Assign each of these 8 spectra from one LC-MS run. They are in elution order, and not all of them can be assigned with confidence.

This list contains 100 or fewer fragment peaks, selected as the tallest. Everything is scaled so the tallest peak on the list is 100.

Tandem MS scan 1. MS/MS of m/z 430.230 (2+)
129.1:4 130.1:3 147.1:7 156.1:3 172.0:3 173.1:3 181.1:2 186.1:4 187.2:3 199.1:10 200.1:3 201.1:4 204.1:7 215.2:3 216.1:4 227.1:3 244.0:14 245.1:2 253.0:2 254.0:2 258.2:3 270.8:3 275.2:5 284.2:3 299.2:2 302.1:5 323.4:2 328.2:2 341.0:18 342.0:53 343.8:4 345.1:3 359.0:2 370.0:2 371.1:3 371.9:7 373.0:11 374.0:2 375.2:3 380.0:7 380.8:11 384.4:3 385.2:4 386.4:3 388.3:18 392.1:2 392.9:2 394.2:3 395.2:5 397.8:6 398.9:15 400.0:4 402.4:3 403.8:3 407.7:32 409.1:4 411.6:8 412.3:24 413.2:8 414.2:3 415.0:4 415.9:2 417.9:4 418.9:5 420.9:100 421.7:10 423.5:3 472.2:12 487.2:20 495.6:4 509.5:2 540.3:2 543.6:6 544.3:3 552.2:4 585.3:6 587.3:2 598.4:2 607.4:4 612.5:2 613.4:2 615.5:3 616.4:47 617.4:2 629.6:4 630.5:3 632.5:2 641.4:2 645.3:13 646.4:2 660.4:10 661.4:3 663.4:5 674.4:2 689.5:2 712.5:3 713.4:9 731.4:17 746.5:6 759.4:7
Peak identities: 147.1 -> y1 | 275.2 -> y2 | 388.3 -> y3 | 616.4 -> y5 | 731.4 -> y6 | 129.1 -> b1 | 244.0 -> b2 | 373.0 -> b3 | 472.2 -> b4 | 585.3 -> b5 | 713.4 -> b6 | 258.2 -> y2-NH3 | 216.1 -> a2 | 345.1 -> a3 | 420.9 -> parent-H2O^2 | 374.0 -> b3 M+1 | 617.4 -> y5 M+1
Proposed sequence: (cam)-ADEVLQK
P(correct): 85%
Next best: none in contention

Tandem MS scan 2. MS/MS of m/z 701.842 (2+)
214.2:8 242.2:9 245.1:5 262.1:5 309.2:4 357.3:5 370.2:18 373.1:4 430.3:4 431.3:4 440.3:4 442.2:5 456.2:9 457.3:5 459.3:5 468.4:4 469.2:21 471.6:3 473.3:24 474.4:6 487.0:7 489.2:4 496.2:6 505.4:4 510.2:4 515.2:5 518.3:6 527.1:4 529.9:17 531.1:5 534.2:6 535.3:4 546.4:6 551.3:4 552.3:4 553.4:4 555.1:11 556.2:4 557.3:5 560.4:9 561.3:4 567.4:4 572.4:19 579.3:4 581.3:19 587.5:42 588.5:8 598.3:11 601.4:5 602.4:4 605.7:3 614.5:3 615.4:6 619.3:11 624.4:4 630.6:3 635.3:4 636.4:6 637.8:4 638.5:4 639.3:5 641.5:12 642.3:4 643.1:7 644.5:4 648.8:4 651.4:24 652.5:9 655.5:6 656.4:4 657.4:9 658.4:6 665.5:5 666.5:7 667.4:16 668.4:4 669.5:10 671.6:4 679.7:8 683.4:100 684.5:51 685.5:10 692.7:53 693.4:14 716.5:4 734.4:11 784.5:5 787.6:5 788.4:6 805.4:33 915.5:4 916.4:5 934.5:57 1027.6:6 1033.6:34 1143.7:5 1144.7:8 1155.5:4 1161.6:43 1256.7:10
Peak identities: 505.4 -> y4 | 619.3 -> y5 | 734.4 -> y6 | 805.4 -> y7 | 934.5 -> y8 | 1033.6 -> y9 | 1161.6 -> y10 | 242.2 -> b2 | 370.2 -> b3 | 469.2 -> b4 | 598.3 -> b5 | 669.5 -> b6 | 784.5 -> b7 | 1027.6 -> b9 | 601.4 -> y5-H2O | 788.4 -> y7-NH3 | 916.4 -> y8-H2O | 1143.7 -> y10-H2O | 572.4 -> y10-H2O^2 | 581.3 -> b5-NH3 | 651.4 -> b6-H2O | 214.2 -> a2 | 1256.7 -> b11 or y11-H2O | 692.7 -> parent-H2O^2 | 652.5 -> b6-H2O M+1
Proposed sequence: (cam)-ALQVEADNEQTK
P(correct): 70%
Next best: none in contention

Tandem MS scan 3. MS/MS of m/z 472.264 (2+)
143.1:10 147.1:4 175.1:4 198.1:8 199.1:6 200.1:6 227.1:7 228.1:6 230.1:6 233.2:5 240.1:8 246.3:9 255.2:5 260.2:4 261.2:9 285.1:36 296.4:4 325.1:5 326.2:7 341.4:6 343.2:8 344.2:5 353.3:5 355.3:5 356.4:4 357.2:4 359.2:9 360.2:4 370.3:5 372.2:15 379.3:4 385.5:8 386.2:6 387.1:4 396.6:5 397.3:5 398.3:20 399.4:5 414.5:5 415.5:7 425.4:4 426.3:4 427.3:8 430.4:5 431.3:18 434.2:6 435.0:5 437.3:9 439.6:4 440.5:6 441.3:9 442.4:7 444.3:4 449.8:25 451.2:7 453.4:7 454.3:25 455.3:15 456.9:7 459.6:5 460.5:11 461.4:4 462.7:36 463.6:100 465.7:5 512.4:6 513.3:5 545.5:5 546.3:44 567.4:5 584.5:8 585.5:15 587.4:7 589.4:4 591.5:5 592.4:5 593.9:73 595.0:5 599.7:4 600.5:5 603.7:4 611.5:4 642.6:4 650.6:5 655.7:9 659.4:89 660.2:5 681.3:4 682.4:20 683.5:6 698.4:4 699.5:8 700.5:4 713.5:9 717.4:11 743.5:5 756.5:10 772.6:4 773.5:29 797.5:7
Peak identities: 147.1 -> y1 | 246.3 -> y2 | 431.3 -> y4 | 546.3 -> y5 | 659.4 -> y6 | 773.5 -> y7 | 285.1 -> b2 | 398.3 -> b3 | 698.4 -> b6 | 797.5 -> b7 | 343.2 -> y3-NH3 | 756.5 -> y7-NH3 | 681.3 -> b6-NH3 | 143.1 -> a1 | 370.3 -> a3 | 463.6 -> parent-H2O^2 | 399.4 -> b3 M+1 | 660.2 -> y6 M+1
Proposed sequence: (cam)-LNIDANVK
P(correct): 85%
Next best: none in contention

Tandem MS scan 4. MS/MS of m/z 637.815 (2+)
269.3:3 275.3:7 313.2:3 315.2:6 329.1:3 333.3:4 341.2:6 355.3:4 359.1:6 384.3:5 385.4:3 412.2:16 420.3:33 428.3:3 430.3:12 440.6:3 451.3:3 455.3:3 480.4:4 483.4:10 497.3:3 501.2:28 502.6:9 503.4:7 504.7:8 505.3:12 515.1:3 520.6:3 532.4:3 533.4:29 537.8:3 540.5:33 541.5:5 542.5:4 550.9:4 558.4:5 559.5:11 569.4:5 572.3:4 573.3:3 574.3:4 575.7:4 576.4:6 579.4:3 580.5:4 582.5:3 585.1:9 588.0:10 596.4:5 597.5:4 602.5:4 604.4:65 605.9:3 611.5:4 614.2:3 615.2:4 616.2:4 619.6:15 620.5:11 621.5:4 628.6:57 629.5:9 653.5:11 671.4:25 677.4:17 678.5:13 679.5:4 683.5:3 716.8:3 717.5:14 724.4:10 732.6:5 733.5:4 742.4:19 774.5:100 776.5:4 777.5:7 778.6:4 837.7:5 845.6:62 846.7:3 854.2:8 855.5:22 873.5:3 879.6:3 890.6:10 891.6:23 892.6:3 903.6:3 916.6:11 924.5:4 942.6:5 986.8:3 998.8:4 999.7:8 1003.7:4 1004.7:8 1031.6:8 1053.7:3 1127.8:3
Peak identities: 333.3 -> y2 | 420.3 -> y3 | 533.4 -> y4 | 604.4 -> y5 | 717.5 -> y6 | 774.5 -> y7 | 845.6 -> y8 | 916.6 -> y9 | 1031.6 -> y10 | 359.1 -> b4 | 430.3 -> b5 | 501.2 -> b6 | 558.4 -> b7 | 671.4 -> b8 | 742.4 -> b9 | 855.5 -> b10 | 942.6 -> b11 | 315.2 -> y2-H2O | 341.2 -> b4-H2O | 412.2 -> b5-H2O | 724.4 -> b9-H2O | 924.5 -> b11-H2O | 628.6 -> parent-H2O^2 | 846.7 -> y8 M+1
Proposed sequence: AGDDAAGLAISE(cam)K
P(correct): 65%
Next best: AGDDAAGLAISEK(cam) [10%]
These differ only in where the modification sits.

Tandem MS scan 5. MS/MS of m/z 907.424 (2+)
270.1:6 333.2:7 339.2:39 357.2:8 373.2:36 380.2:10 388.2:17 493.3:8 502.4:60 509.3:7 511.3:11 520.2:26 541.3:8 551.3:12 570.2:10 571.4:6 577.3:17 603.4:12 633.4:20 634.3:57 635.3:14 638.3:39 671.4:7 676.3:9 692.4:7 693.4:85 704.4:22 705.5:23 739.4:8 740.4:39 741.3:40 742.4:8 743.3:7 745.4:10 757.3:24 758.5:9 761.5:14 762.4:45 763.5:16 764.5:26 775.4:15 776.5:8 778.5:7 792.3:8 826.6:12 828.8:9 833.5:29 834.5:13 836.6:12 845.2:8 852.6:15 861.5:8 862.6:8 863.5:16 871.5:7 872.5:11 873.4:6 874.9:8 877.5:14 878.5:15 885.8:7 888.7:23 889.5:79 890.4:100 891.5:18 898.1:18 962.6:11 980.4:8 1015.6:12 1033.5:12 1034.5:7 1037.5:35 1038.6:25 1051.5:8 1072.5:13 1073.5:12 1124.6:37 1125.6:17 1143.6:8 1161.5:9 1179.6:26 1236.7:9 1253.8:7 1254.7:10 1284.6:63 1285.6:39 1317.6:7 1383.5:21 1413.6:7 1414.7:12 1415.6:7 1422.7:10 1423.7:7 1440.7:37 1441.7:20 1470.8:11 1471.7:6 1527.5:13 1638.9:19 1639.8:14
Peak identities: 373.2 -> y3 | 520.2 -> y4 | 577.3 -> y5 | 634.3 -> y6 | 762.4 -> y7 | 833.5 -> y8 | 890.4 -> y9 | 1037.5 -> y10 | 1124.6 -> y11 | 1284.6 -> y12 | 1383.5 -> y13 | 692.4 -> y13^2 | 792.3 -> y15^2 | 871.5 -> y17^2 | 980.4 -> b10 | 1051.5 -> b11 | 1179.6 -> b12 | 1236.7 -> b13 | 1440.7 -> b15 | 1638.9 -> b17 | 745.4 -> y7-NH3 | 872.5 -> y9-H2O | 511.3 -> b6-H2O | 671.4 -> b7-H2O | 1033.5 -> b11-H2O | 1161.5 -> b12-H2O | 1422.7 -> b15-H2O | 898.1 -> parent-H2O^2 | 635.3 -> y6 M+1 | 763.5 -> y7 M+1 | 834.5 -> y8 M+1 | 891.5 -> y9 M+1 | 1034.5 -> b11-H2O M+1 | 1038.6 -> y10 M+1 | 1125.6 -> y11 M+1 | 1285.6 -> y12 M+1 | 1441.7 -> b15 M+1 | 1639.8 -> b17 M+1
Proposed sequence: AASLSVC(cam)SFGAQGGM(ox)PTR picked at isotope +1
P(correct): 99%
Next best: none in contention

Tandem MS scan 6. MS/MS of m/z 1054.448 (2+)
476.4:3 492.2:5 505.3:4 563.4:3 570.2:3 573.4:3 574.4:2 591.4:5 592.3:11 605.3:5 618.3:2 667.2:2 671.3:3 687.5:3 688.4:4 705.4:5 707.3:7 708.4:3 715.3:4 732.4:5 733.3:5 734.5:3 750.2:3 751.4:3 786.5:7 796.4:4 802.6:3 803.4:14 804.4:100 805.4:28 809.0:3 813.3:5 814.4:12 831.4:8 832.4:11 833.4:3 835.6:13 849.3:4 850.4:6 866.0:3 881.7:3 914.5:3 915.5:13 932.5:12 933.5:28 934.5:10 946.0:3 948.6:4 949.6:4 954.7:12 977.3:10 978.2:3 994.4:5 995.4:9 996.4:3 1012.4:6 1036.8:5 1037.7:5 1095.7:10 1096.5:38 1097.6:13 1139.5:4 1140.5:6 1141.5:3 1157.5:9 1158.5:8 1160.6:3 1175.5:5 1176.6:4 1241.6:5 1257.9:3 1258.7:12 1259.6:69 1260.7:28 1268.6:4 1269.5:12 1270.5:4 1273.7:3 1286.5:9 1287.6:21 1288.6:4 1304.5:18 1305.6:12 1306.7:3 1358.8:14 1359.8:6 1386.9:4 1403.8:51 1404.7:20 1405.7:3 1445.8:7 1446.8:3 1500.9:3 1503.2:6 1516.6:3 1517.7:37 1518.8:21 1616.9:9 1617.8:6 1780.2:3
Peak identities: 505.3 -> y5 | 592.3 -> y6 | 707.3 -> y7 | 804.4 -> y8 | 933.5 -> y9 | 1096.5 -> y10 | 1259.6 -> y11 | 1358.8 -> y12 | 1445.8 -> y13 | 1616.9 -> y16 | 866.0 -> y17^2 | 492.2 -> b4 | 750.2 -> b8 | 849.3 -> b9 | 1012.4 -> b10 | 1175.5 -> b11 | 1304.5 -> b12 | 1516.6 -> b14 | 915.5 -> y9-H2O | 1241.6 -> y11-H2O | 732.4 -> b8-H2O | 831.4 -> b9-H2O | 832.4 -> b9-NH3 | 994.4 -> b10-H2O | 995.4 -> b10-NH3 | 1157.5 -> b11-H2O | 1286.5 -> b12-H2O | 1287.6 -> b12-NH3 | 708.4 -> y7 M+1 | 805.4 -> y8 M+1 | 833.4 -> b9-NH3 M+1 | 934.5 -> y9 M+1 | 996.4 -> b10-NH3 M+1 | 1097.6 -> y10 M+1 | 1176.6 -> b11 M+1 | 1260.7 -> y11 M+1 | 1288.6 -> b12-NH3 M+1 | 1305.6 -> b12 M+1 | 1359.8 -> y12 M+1 | 1446.8 -> y13 M+1 | 1617.8 -> y16 M+1
Proposed sequence: FDDNGGGSVYYEPN(deam)SFGGPK
P(correct): 98%
Next best: none in contention

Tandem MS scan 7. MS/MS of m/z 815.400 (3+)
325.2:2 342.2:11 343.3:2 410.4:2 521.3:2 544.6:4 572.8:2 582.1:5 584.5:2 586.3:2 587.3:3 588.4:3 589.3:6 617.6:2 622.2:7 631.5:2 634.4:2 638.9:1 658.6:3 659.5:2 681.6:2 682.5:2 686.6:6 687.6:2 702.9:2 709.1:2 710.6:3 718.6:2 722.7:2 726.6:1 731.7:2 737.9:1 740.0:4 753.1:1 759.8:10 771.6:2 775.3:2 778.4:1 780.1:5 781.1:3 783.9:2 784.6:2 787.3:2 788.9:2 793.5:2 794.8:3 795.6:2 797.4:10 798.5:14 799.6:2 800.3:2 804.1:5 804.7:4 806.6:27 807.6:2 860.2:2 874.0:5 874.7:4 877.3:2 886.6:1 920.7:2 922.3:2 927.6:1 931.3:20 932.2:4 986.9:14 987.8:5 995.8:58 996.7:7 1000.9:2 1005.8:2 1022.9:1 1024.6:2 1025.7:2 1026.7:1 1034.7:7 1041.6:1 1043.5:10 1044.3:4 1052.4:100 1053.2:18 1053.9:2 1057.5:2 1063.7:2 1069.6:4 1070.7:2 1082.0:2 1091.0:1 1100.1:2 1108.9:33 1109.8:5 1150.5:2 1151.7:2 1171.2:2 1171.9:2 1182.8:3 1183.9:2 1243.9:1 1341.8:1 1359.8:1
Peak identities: 682.5 -> y11^2 | 759.8 -> y13^2 | 874.0 -> y15^2 | 931.3 -> y16^2 | 995.8 -> y17^2 | 1052.4 -> y18^2 | 1108.9 -> y19^2 | 342.2 -> b3 | 584.5 -> b5 | 1069.6 -> y9-H2O | 325.2 -> b3-NH3 | 986.9 -> y17-H2O^2 or y17-NH3^2 | 1043.5 -> y18-NH3^2 or y18-H2O^2 | 1070.7 -> y9-H2O M+1
Proposed sequence: NNIIENNDGPFENSTIQHIFK
P(correct): 90%
Next best: none in contention

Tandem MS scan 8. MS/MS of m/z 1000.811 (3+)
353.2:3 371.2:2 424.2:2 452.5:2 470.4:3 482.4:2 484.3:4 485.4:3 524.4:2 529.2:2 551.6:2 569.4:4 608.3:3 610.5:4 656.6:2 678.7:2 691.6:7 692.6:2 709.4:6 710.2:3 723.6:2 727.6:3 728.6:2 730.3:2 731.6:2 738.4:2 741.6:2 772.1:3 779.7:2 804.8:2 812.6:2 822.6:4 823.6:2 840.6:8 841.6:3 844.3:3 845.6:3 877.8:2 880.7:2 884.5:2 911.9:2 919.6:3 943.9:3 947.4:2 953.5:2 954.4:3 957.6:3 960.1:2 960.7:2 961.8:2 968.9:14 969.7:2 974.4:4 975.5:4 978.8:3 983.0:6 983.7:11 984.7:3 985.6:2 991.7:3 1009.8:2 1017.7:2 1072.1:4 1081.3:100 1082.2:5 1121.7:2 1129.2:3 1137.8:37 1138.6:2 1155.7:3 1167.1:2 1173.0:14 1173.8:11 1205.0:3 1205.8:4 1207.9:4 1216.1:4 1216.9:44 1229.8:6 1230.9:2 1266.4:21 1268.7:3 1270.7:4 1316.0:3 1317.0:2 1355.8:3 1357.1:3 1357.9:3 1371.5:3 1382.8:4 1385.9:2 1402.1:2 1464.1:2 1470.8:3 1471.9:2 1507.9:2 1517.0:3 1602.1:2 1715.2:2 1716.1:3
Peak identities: 1268.7 -> y12 | 1470.8 -> y14 | 1081.3 -> y20^2 | 1137.8 -> y21^2 | 1173.0 -> y22^2 | 1216.9 -> y23^2 | 1266.4 -> y24^2 | 371.2 -> b3 | 470.4 -> b4 | 569.4 -> b5 | 840.6 -> b8 | 353.2 -> b3-H2O | 709.4 -> b7-H2O | 919.6 -> b9-H2O | 710.2 -> b7-H2O M+1 | 841.6 -> b8 M+1 | 1471.9 -> y14 M+1
Proposed sequence: EIQVVSAIPDDFTDN(deam)SQGSAIHVTQDGR
P(correct): 80%
Next best: none in contention

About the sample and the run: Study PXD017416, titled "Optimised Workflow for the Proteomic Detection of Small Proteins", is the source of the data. The sample was obtained from Bacillus subtilis subsp. subtilis str. 168. The sample: strain: 168 trp+; material: cells; extract: trypsin digest; method: LTQ Orbitrap Elite, CID. The protease here was trypsin. Peptides were fragmented with CID. Fragment m/z values are accurate only to about 0.5.